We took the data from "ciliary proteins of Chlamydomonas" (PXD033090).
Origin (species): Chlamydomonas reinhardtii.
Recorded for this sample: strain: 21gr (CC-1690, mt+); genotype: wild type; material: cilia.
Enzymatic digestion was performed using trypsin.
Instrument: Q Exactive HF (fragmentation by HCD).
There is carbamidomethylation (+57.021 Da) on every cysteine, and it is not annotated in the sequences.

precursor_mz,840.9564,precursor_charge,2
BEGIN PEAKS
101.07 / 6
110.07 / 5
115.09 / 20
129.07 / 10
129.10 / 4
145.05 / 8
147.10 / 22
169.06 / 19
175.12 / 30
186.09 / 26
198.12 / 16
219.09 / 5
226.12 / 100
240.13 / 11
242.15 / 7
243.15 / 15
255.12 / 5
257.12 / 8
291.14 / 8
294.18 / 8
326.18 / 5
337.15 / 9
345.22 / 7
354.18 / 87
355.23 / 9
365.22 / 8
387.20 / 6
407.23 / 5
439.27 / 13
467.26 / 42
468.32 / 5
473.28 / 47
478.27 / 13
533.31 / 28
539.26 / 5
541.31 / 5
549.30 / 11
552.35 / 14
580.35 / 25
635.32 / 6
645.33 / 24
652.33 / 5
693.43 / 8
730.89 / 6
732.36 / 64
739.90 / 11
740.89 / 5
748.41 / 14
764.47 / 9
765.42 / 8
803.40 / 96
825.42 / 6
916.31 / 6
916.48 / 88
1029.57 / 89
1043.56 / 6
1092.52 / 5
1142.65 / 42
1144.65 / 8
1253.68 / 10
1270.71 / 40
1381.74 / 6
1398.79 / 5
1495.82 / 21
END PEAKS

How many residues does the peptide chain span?
Residue count: 16.

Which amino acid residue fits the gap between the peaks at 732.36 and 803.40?
The two peaks differ by 71.04; this matches alanine (A), residue mass 71.04.

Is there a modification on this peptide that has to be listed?
No, none to report.

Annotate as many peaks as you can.
175.12 → y1
345.22 → y3
473.28 → y4
645.33 → y6
732.36 → y7
803.40 → y8
916.48 → y9
1029.57 → y10
1142.65 → y11
1270.71 → y12
1495.82 → y14
748.41 → y14++
186.09 → b2
539.26 → b5
765.42 → b7
1253.68 → y12-NH3
1381.74 → y13-NH3
739.90 → y14-NH3++
169.06 → b2-NH3
635.32 → b6-NH3
198.12 → internal-QP-CO
226.12 → internal-QP
242.15 → internal-QL
257.12 → internal-QQ
354.18 → internal-QPQ
355.23 → internal-QLL
467.26 → internal-PQQL
580.35 → internal-PQQLL
693.43 → internal-PQQLLL
101.07 → Q immonium

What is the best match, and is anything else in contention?
GQPQQLLLASGDQAVR
Conf.: 99%

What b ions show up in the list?
b2, b5 and b7.

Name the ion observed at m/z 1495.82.
The ion y14 accounts for m/z 1495.82: the last 14 residues (PQQLLLASGDQAVR), charge 1+.